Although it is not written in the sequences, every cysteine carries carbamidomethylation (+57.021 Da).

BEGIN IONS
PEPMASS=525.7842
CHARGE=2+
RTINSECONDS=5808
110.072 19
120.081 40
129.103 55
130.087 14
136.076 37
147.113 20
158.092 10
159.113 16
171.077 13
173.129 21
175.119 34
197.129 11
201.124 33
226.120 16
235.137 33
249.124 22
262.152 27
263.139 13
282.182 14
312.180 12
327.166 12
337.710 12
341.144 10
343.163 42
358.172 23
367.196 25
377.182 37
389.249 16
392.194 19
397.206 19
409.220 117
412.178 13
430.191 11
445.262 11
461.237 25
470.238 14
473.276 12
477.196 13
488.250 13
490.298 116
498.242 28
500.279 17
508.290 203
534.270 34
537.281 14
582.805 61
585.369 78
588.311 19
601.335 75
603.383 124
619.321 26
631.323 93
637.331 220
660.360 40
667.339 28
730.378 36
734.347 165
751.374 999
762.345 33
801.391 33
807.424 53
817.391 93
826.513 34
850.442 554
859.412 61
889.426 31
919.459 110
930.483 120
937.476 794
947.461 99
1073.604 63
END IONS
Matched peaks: 175.119: y1; 262.152: y2; 409.220: y3; 508.290: y4; 637.331: y5; 751.374: y6; 850.442: y7; 937.476: y8; 201.124: b2; 158.092: y1-NH3; 392.194: y3-NH3; 619.321: y5-H2O; 734.347: y6-NH3; 919.459: y8-H2O; 282.182: b3-H2O; 397.206: b4-NH3; 173.129: a2; 343.163: internal-VNE; 430.191: internal-SVNE; 120.081: Imm-F
Sequences that fit:
* LSVNEVFSR 99%
Molecular formula: C46H75N13O15
Calculated monoisotopic mass: 1049.5506 Da
Intensity explained: 65%
Bond coverage: 8 of 8
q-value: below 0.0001
Organism: Toxoplasma gondii
Precursor neutral mass: 1049.554 Da

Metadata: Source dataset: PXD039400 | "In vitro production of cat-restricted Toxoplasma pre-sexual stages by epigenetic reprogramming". The study covers Homo sapiens and Toxoplasma gondii RH. Recorded for this sample: strain: RH AP2XII-1 mAID / AP2XI-2 mAID; material: infected human foreskin fibroblast cells; genotype: AP2XII-1 and AP2XI-2 conditional double knockdown (auxin-inducible degron); treatment: indole-3-acetic acid (AP2 depletion); time: 48 h; medium: DMEM with 10% fetal bovine serum. Protein cleavage by trypsin. What were the spectra measured on? Q Exactive HF.